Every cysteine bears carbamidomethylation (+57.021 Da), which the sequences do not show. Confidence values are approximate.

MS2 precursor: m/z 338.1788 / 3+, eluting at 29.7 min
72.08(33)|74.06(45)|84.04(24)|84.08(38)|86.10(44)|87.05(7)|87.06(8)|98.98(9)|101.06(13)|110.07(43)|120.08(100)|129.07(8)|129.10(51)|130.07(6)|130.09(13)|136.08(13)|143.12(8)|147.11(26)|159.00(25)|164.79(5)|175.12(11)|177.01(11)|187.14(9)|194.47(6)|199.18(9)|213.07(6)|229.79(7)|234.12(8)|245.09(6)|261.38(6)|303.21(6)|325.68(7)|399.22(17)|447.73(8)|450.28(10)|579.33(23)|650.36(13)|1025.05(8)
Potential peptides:
1. TNFAEFKR, probability 99%
Mods: none | Molecular formula: C46H69N13O13 | Mass error: +0.8 ppm | Backbone bonds with an ion: 6 of 7 | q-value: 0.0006 | Residues whose order the peaks leave open: T1-N2
Peaks accounted for: a1 = 74.06, E-H2O immonium = 84.04, K-NH3 immonium = 84.08, N immonium = 87.06, F immonium = 120.08, y1 = 175.12, y2 = 303.21, y5 2+ = 325.68, y6 2+ = 399.22, y7-NH3 2+ = 447.73, y3 = 450.28, y4 = 579.33, y5 = 650.36

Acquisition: Sample details: organism: Helicobacter pylori. The digestion used trypsin.